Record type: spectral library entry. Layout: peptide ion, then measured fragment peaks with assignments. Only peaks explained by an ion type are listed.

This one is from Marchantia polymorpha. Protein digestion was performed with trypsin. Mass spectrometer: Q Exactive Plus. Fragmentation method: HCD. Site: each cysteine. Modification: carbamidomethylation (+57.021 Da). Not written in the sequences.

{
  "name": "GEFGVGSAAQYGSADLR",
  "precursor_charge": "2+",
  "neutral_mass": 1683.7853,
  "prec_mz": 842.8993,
  "ms2": [[101.071,0.03,"immonium Q"],[120.081,0.29,"immonium F"],[159.076,0.05,"a2"],[175.119,0.10,"y1"],[187.070,0.15,"b2"],[205.097,0.06,"internal FG"],[288.202,0.53,"y2"],[334.139,0.08,"b3"],[363.165,0.03,"a4"],[373.148,0.04,"b4-H2O"],[391.159,0.23,"b4"],[403.229,0.09,"y3"],[462.237,0.16,"a5"],[474.268,0.06,"y4"],[490.228,0.08,"b5"],[618.319,0.27,"y6"],[687.307,0.05,"b8-H2O"],[749.859,0.05,"y15(2+)"],[776.358,0.04,"b9"],[781.381,0.36,"y7"],[833.900,0.05,"prec-H2O(2+)"],[909.440,0.22,"y8"],[980.478,0.39,"y9"],[1051.511,0.31,"y10"],[1138.543,0.22,"y11"],[1195.568,1.00,"y12"],[1351.647,0.12,"y14"]]
}
ID confidence: 99%